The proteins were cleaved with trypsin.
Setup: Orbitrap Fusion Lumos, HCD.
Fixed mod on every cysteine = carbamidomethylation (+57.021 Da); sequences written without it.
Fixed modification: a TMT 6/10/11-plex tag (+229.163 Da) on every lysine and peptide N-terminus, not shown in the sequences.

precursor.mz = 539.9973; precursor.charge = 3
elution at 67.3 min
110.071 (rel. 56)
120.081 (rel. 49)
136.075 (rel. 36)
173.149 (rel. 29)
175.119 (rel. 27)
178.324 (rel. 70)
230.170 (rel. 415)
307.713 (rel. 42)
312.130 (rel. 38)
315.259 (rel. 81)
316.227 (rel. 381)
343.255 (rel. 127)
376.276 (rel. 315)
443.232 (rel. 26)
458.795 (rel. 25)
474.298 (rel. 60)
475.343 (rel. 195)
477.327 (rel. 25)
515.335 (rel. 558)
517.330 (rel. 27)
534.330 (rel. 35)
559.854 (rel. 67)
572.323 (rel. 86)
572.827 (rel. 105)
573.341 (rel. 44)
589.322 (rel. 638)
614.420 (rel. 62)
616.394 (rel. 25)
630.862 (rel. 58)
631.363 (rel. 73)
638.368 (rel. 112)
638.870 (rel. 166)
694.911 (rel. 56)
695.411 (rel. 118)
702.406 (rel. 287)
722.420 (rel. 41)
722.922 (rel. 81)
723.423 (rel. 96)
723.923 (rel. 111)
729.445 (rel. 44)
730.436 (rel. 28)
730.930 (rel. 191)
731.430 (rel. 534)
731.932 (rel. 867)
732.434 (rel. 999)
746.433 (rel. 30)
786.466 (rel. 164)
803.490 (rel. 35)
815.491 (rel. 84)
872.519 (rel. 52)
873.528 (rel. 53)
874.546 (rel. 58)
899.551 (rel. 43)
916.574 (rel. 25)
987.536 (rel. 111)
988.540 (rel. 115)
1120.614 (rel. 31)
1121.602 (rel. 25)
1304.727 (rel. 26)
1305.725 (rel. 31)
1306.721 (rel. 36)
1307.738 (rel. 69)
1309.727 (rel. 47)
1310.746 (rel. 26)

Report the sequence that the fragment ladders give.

Taking the precursor at m/z 539.9973 with its charge of 3+, we get a neutral mass of 1616.970 Da.

Stepping through the y ions from the C-terminus, beginning from water plus a proton (19.018):
y1 376.276: +357.258 = K(+229.16)
y2 475.343: +99.067 = V
y? 803.490: +328.147 = a gap of unknown composition
y? 916.574: +113.084 = L/I
Remaining mass between the last y ion and MH+: 701.40 = a gap of unknown composition

The b series goes from the N-terminus, and its starting value is a proton (1.007):
b1 343.255: +342.248 = L/I with the terminal +229.16
b2 474.298: +131.043 = M
b3 589.322: +115.024 = D
b4 702.406: +113.084 = L/I
b5 815.491: +113.085 = L/I
b6 872.519: +57.028 = G
b7 987.536: +115.017 = D
From the last b ion to the whole peptide (MH+, less water): 612.43 = a gap of unknown composition

b 987.536 plus y 475.343 differs from the neutral mass plus two protons by 156.11 = R

The spectrum matches IMDLLGDRVK, whose calculated mass is 1616.969 Da. The ladders do not distinguish L from I.

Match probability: 0.99
Fragment ions:
* 230.170 = intact tag
* 307.713 = y3-NH3 2+
* 315.259 = a1
* 316.227 = y3 2+
* 343.255 = b1
* 376.276 = y1
* 458.795 = y6 2+
* 474.298 = b2
* 475.343 = y2
* 515.335 = y7 2+
* 572.323 = b8 2+
* 572.827 = b8 2+ isotope
* 589.322 = b3
* 614.420 = y3-NH3
* 638.368 = y9 2+
* 638.870 = y9 2+ isotope
* 702.406 = b4
* 729.445 = y4-NH3
* 786.466 = y5-NH3
* 803.490 = y5
* 815.491 = b5
* 872.519 = b6
* 873.528 = b6 isotope
* 899.551 = y6-NH3
* 916.574 = y6
* 987.536 = b7
* 988.540 = b7 isotope